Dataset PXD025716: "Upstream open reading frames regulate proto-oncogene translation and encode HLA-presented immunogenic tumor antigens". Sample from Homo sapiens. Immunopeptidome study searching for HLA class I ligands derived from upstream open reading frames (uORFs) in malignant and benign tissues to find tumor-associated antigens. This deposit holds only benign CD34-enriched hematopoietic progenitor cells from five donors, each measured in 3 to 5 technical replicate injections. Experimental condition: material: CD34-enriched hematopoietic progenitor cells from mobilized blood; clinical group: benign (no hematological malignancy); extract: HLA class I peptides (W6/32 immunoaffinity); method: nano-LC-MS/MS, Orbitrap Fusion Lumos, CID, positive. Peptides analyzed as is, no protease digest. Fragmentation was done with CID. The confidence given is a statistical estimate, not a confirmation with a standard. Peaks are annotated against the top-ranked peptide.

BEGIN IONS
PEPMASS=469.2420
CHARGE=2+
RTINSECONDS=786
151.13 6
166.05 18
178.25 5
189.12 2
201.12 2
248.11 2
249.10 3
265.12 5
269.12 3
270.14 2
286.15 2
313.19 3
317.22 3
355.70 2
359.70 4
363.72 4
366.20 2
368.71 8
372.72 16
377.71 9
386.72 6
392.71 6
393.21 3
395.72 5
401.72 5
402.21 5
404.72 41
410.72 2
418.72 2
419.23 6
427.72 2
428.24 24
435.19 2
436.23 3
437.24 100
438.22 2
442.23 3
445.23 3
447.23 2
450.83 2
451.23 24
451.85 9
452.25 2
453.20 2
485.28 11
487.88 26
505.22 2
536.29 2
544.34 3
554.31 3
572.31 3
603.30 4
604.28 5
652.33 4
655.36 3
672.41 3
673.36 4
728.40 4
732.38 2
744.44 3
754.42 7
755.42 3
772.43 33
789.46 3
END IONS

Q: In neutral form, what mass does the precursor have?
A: It comes to 936.469 Da, via (m/z − 1.00728) × 2.

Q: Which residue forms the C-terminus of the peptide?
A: Methionine (M).

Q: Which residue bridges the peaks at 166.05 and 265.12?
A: Gap 99.07: valine (V), residue mass 99.07.

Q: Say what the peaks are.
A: prec-CH4SO^2+ 437.24, y7^2+ 404.72, b7 772.43, y1 166.05, y7-CH4SO^2+ 372.72, b4 485.28, b7-H2O^2+ 377.71, b7-H2O 754.42, b7^2+ 386.72, y2 265.12, y7-H2O^2+ 395.72, b6 673.36, y6 652.33, a7 744.44, b5-H2O 554.31, b2-NH3 269.12, b5 572.31, y4 453.20, y2-CH4SO 201.12, b2 286.15, y4-H2O 435.19

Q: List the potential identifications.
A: {"ERAKSTVM(ox)": 0.99}